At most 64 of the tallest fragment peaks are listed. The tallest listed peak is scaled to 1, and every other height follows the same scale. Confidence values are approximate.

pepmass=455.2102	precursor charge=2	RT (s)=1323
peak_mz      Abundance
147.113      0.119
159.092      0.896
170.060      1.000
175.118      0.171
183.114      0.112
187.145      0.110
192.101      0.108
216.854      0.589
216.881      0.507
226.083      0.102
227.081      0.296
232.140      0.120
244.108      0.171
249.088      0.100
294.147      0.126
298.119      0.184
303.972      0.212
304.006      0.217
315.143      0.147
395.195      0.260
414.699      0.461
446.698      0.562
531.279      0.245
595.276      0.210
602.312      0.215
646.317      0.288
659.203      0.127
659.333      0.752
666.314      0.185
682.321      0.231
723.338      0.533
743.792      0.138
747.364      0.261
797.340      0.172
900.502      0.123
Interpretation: WGAAETM(+15.99)K (confident)
Calculated monoisotopic mass: 908.4062 Da; Error: -0.4 ppm; Explained intensity: 44%; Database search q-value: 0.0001
Matched peaks:
- y1, 147.113
- immonium W, 159.092
- b2, 244.108
- y2, 294.147
- b3, 315.143
- y3, 395.195
- prec-NH3²⁺, 446.698
- y5-CH4SO, 531.279
- y5, 595.276
- y6-CH4SO, 602.312
- y7-CH4SO, 659.333
- y6, 666.314
- y7, 723.338

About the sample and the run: The sample derives from Danio rerio. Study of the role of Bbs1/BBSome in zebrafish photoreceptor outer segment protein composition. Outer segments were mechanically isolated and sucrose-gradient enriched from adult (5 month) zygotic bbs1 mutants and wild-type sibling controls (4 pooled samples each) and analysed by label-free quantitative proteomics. The peptides result from digestion with trypsin. Fragmentation: HCD; instrument: Q Exactive HF.